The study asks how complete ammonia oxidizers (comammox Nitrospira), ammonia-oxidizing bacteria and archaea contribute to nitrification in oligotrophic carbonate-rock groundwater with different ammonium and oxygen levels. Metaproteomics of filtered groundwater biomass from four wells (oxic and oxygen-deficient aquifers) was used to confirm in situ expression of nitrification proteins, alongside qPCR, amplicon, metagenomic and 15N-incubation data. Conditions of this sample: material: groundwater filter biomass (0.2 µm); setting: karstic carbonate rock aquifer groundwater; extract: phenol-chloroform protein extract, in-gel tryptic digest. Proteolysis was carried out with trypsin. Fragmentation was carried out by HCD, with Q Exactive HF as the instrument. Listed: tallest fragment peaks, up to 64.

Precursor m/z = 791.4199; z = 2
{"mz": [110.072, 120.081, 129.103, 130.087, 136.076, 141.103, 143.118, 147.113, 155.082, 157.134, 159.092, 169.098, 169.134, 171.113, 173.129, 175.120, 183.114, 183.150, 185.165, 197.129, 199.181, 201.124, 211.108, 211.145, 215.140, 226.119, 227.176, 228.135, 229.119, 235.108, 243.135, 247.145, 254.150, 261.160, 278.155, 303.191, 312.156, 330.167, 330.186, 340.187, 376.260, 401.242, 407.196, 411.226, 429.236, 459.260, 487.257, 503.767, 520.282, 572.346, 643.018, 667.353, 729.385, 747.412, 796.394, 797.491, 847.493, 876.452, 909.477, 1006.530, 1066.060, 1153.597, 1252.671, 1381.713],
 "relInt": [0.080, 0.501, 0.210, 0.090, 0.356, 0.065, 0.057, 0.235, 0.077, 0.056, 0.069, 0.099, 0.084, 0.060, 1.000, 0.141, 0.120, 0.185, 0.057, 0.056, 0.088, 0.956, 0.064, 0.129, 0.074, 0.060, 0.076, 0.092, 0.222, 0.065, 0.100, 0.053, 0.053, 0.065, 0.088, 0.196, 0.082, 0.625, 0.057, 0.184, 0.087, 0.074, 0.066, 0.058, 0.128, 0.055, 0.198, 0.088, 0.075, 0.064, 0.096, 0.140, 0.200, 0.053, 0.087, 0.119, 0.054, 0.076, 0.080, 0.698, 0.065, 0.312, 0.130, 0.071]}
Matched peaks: 147.113 (y1+) | 278.155 (y2+) | 407.196 (y3+) | 520.282 (y4+) | 667.353 (y5+) | 796.394 (y6+) | 909.477 (y7+) | 1006.530 (y8+) | 503.767 (y8++) | 1153.597 (y9+) | 1252.671 (y10+) | 1381.713 (y11+) | 201.124 (b2+) | 330.167 (b3+) | 429.236 (b4+) | 129.103 (y1-H2O+) | 130.087 (y1-NH3+) | 183.114 (b2-H2O+) | 312.156 (b3-H2O+) | 411.226 (b4-H2O+) | 173.129 (a2+) | 401.242 (a4+) | 183.150 (int. PL-CO) | 211.108 (int. EV-H2O) | 211.145 (int. PL) | 215.140 (int. LE-CO) | 229.119 (int. EV) | 243.135 (int. LE) | 247.145 (int. VF) | 261.160 (int. FL) | 340.187 (int. PLE) | 487.257 (int. FPLE) | 729.385 (int. PLEFLE) | 120.081 (imm. F)
Best candidate: SLEVFPLEFLEMK [0.99]
Theoretical neutral mass: 1580.8160 Da | Precursor error: +5.8 ppm | Bond coverage: 11 of 12 | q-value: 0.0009 | Measured neutral mass: 1580.825 Da